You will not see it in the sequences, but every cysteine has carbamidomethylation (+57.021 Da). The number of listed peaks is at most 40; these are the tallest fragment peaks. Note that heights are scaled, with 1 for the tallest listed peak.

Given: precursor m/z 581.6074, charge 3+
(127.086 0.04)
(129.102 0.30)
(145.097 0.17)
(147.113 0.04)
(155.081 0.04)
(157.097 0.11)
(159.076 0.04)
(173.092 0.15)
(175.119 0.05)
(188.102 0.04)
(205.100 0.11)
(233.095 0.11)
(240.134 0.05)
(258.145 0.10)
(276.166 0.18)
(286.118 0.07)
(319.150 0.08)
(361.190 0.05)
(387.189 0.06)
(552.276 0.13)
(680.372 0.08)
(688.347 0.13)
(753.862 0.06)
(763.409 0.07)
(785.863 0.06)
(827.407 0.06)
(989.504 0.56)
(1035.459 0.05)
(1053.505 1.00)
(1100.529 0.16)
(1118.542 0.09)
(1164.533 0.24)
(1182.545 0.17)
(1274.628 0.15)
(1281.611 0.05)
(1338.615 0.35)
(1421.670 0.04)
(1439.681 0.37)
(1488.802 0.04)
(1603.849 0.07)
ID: ATMTGVEPEM[Oxidation]KFETR (99%)
Modified residues: oxidation on M10
Molecular formula: C73H119N19O26S2
Theoretical neutral mass: 1741.8015 Da
Intensity explained: 88%
Cleavages seen: 11 of 14
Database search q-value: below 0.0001
Protein's organism: Sordaria macrospora
Measured neutral mass: 1741.800 Da
Order not shown by the fragments: A1-T2, T4-G5, P8-E9
Interpreted peaks: 129.102 (internal-GV-CO), 145.097 (a2), 155.081 (b2-H2O), 157.097 (internal-GV), 159.076 (internal-TG), 173.092 (b2), 175.119 (y1), 205.100 (internal-TM-CO), 233.095 (internal-TM), 240.134 (internal-TGV-H2O), 258.145 (internal-TGV), 276.166 (y2), 286.118 (b3-H2O), 387.189 (internal-TGVE), 552.276 (y4), 680.372 (y5), 753.862 (y13-CH4SO++), 763.409 (y6-CH4SO), 785.863 (y13++), 827.407 (y6), 989.504 (y8-CH4SO), 1053.505 (y8), 1118.542 (y9-CH4SO), 1164.533 (y9-H2O), 1182.545 (y9), 1274.628 (y11-CH4SO), 1281.611 (y10), 1338.615 (b12), 1421.670 (y12-H2O), 1439.681 (y12)

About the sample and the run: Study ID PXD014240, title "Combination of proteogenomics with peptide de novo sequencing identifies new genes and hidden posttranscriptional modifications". The analysed material came from Sordaria macrospora. Sample conditions: strain: R19027 (wild type); genotype: wild type; genome: PRJNA391581; material: mycelium; time: 7 days; medium: BMM liquid medium; method: trypsin digestion, pH 8. Proteins were subjected to digestion with trypsin.